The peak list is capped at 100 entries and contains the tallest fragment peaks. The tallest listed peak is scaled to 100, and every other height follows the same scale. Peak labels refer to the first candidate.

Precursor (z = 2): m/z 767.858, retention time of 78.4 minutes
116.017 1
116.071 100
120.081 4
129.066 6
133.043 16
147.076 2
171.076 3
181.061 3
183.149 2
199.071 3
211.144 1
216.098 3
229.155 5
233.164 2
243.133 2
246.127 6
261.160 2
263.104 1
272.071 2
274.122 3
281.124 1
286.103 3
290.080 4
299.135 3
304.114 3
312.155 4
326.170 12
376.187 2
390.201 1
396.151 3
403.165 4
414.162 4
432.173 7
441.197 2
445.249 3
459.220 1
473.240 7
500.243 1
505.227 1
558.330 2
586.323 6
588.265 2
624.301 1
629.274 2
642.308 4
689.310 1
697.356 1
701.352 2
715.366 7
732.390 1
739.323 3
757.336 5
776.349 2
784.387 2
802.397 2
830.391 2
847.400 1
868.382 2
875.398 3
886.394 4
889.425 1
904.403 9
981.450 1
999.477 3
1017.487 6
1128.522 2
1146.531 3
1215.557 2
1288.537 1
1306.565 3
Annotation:
116.071 y1 +P
229.155 y2 +I
129.066 b2 +GA
216.098 b3 +S
432.173 b5 +TD
642.308 b7 +PL
757.336 b8 +D
904.403 b9 +F
1017.487 b10 +I
1146.531 b11 +E
1306.565 b12 +C[Carbamidomethyl]
211.144 y2-H2O
875.398 y7-H2O
299.135 b4-H2O
414.162 b5-H2O
624.301 b7-H2O
739.323 b8-H2O
886.394 b9-H2O
999.477 b10-H2O
1128.522 b11-H2O
233.164 internal FI-CO
243.133 internal IE
246.127 internal C[Carbamidomethyl]I-CO
261.160 internal FI
263.104 internal DF
272.071 internal EC[Carbamidomethyl]-H2O
274.122 internal C[Carbamidomethyl]I
286.103 internal STD-H2O
290.080 internal EC[Carbamidomethyl]
304.114 internal STD
326.170 internal DPL
376.187 internal LDF
390.201 internal FIE
403.165 internal IEC[Carbamidomethyl]
441.197 internal DPLD
473.240 internal PLDF
505.227 internal DFIE
586.323 internal PLDFI
715.366 internal PLDFIE
120.081 imm. F
133.043 imm. C(cam)
Call: GASTDPLDFIEC[Carbamidomethyl]IP
Probability correct: 99%
Modified residues: carbamidomethylation on C12; Chemical formula: C67H103N15O24S; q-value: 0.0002; Protein match: Soluble lytic murein transglycosylase SdpA (sdpA, A0A0H3C7P1); Residues: 630-643; Taxon: Caulobacter vibrioides; Neutral mass: 1533.701 Da; Order not shown by the fragments: G1-A2, T4-D5, P6-L7

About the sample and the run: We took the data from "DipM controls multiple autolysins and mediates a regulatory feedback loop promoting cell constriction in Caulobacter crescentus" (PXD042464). Sample: Caulobacter vibrioides. The study maps protein interaction partners of the cell-division regulator DipM and its autolysin targets in Caulobacter crescentus by crosslinking co-immunoprecipitation and mass spectrometry. These runs belong to the SdpA-FLAG bait experiment, in which the FLAG-tagged lytic transglycosylase SdpA is compared with an untagged SdpA control strain. Sample details: strain: NA1000 derivative; material: cells; extract: anti-FLAG co-immunoprecipitation after formaldehyde crosslinking. Proteins were subjected to digestion with trypsin. Mass spectrometer: Q Exactive Plus. Fragmentation method: HCD.